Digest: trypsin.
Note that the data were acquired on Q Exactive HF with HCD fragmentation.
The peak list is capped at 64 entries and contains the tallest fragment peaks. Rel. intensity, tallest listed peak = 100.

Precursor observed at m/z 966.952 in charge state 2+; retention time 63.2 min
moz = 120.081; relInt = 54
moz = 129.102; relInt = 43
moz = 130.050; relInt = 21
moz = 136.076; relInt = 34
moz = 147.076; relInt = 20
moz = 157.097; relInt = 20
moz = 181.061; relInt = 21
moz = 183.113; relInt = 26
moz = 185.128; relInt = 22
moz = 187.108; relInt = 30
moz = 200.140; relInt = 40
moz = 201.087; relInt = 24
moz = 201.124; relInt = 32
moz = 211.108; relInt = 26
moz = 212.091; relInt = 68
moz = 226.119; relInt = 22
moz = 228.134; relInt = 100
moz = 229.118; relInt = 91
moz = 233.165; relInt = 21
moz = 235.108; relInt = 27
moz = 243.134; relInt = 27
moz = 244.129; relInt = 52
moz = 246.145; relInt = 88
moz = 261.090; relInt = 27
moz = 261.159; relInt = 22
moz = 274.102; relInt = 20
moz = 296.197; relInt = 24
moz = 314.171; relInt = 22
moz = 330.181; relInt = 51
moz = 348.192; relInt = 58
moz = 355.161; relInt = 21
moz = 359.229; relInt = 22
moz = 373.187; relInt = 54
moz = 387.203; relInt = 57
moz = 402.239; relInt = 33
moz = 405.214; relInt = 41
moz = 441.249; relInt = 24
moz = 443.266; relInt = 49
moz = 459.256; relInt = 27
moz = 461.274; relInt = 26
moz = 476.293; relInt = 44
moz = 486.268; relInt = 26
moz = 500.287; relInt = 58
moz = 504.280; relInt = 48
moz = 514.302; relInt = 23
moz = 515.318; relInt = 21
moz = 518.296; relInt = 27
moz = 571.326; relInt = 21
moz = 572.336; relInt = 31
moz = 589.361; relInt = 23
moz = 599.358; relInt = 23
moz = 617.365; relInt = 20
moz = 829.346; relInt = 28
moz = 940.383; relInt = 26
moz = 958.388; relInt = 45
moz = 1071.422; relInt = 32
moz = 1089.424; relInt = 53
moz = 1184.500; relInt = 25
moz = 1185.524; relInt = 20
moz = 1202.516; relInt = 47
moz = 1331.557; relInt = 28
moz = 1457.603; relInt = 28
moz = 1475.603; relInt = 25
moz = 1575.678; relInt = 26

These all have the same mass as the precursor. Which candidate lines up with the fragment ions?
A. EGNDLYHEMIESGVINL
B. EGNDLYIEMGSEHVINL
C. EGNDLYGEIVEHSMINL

Answer: A, EGNDLYHEMIESGVINL.

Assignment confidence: 99%
Assignments: [(246.145, "y2 +NL"), (359.229, "y3 +I"), (515.318, "y5 +GV"), (829.346, "b7"), (958.388, "b8 +E"), (1089.424, "b9 +M"), (1202.516, "b10 +I"), (1331.557, "b11 +E"), (1475.603, "b13 +SG"), (228.134, "y2-H2O"), (229.118, "y2-NH3"), (940.383, "b8-H2O"), (1071.422, "b9-H2O"), (1184.500, "b10-H2O"), (1457.603, "b13-H2O"), (226.119, "internal-SGV-H2O"), (244.129, "internal-SGV"), (274.102, "internal-ESG"), (136.076, "imm(Y)")]